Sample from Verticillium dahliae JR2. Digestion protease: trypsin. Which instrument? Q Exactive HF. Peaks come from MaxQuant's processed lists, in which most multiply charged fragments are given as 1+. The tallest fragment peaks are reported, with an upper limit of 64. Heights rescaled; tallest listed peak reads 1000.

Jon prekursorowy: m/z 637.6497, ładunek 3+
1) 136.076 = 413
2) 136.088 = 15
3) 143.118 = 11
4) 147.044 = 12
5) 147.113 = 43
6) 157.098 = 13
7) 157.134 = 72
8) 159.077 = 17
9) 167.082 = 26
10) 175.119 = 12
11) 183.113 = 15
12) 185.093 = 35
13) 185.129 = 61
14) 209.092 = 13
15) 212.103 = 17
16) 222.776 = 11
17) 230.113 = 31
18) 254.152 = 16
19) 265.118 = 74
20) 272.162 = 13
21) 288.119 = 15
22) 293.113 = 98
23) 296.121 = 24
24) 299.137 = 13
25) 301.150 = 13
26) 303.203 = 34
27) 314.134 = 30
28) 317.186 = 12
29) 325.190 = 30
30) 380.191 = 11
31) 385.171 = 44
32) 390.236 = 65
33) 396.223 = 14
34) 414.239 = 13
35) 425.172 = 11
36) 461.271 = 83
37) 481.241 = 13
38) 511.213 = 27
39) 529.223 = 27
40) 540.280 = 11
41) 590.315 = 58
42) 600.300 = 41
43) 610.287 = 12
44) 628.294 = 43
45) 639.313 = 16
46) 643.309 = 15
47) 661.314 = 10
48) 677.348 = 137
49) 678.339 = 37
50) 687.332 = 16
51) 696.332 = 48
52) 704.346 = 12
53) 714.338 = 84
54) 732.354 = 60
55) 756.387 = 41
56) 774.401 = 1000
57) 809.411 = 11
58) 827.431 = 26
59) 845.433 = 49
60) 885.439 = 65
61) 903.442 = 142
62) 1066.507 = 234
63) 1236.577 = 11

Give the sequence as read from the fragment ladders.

The precursor sits at m/z 637.6497 with charge 3+, so the neutral mass is 1909.927 Da.

y series | from C-terminus | start H2O + H+ (19.018):
y1 147.113: +128.095 = K
y(n) 303.203: +156.090 = perhaps R, or G + V (order unknown)
y(n) 390.236: +87.033 = S
y(n) 461.271: +71.035 = A
y(n) 590.315: +129.044 = E
y(n) 677.348: +87.033 = S
y(n) 774.401: +97.053 = P
y(n) 903.442: +129.041 = E
y(n) 1066.507: +163.065 = Y
MH+ - last y ion: 844.43 = an unassigned stretch

The b ions, taken from the N-terminus, build up from a proton (1.007):
b2 185.129: +184.122 = perhaps A + L/I (order unknown)
b3 272.162: +87.033 = S
b5 414.239: +142.077 = tentatively A + A
b(n) 732.354: +318.115 = an unassigned stretch
b(n) 845.433: +113.079 = L/I

Partial sequence: <gap 184.122>S<gap 142.077><gap 318.115>LYEPSEAS<gap 156.090>K. L is written for L/I.

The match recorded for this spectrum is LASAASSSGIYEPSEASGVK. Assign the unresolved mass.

The gap of 184.122 is LA, calculated 184.121.
The gap of 142.077 is AA, calculated 142.074.
The gap of 318.115 is SSSG, calculated 318.118.
The gap of 156.090 is GV, calculated 156.090.
Peptide mass: 1909.927 Da (calculated).

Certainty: 0.99
Annotation: y1 +K at 147.113 | y3 +GV at 303.203 | y4 +S at 390.236 | y5 +A at 461.271 | y6 +E at 590.315 | y7 +S at 677.348 | y8 +P at 774.401 | y9 +E at 903.442 | y10 +Y at 1066.507 | b2 +LA at 185.129 | b3 +S at 272.162 | b5 +AA at 414.239 | b9 at 732.354 | b10 +I at 845.433 | y8-H2O at 756.387 | y9-H2O at 885.439 | b3-H2O at 254.152 | b4-H2O at 325.190 | b5-H2O at 396.223 | b9-H2O at 714.338 | b10-H2O at 827.431 | a2 at 157.134 | internal-GV at 157.098 | internal-AS at 159.077 | internal-PS-H2O at 167.082 | internal-PS at 185.093 | internal-ASA-H2O at 212.103 | internal-ASA at 230.113 | internal-YE-CO at 265.118 | internal-SEA at 288.119 | internal-YE at 293.113 | internal-ASAA at 301.150 | internal-EPS at 314.134 | internal-PSEA at 385.171 | internal-PSEASG at 529.223 | imm(Y) at 136.076